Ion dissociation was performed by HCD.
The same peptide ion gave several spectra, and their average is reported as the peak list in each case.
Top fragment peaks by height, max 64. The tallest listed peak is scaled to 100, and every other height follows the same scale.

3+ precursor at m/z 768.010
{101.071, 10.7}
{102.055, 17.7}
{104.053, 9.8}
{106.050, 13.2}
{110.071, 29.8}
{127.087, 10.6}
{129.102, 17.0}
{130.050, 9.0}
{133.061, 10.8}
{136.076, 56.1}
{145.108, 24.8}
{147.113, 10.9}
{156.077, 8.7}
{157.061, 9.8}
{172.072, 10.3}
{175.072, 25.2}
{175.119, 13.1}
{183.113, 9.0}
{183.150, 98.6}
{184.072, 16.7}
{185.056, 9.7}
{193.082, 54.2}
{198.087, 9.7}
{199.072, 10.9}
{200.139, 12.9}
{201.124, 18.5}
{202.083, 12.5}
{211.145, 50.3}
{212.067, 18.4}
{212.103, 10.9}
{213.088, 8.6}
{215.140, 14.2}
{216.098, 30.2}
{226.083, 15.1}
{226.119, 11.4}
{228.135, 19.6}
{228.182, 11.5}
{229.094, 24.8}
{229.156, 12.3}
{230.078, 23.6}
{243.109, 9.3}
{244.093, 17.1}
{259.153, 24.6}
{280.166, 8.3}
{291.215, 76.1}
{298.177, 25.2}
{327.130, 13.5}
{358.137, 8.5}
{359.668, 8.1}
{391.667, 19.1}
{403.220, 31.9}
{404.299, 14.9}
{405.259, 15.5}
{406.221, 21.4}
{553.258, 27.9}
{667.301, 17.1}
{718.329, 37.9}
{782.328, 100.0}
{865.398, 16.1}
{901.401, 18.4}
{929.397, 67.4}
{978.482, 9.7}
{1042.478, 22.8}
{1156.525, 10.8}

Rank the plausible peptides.
(itraq4)-NFM(ox)NDFLNNGNDQNTPISS
Confidence: 0.99

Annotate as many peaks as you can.
106.050 y1, 193.082 y2, 403.220 y4, 259.153 b1, 406.221 b2, 553.258 b3, 667.301 b4, 782.328 b5, 929.397 b6, 1042.478 b7, 1156.525 b8, 175.072 y2-18, 718.329 b5-64, 865.398 b6-64, 978.482 b7-64, 901.401 a6, 280.166 internal PIS-18, 298.177 internal PIS, 358.137 internal NDQ, 101.071 immonium Q, 104.053 immonium M, 145.108 cleaved tag

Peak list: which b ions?
b1, b2, b3, b4, b5, b6, b7 and b8.

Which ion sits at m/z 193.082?
At m/z 193.082 the ion is y2, which denotes the last 2 residues (SS), charge 1+.

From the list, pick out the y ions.
y1, y2 and y4.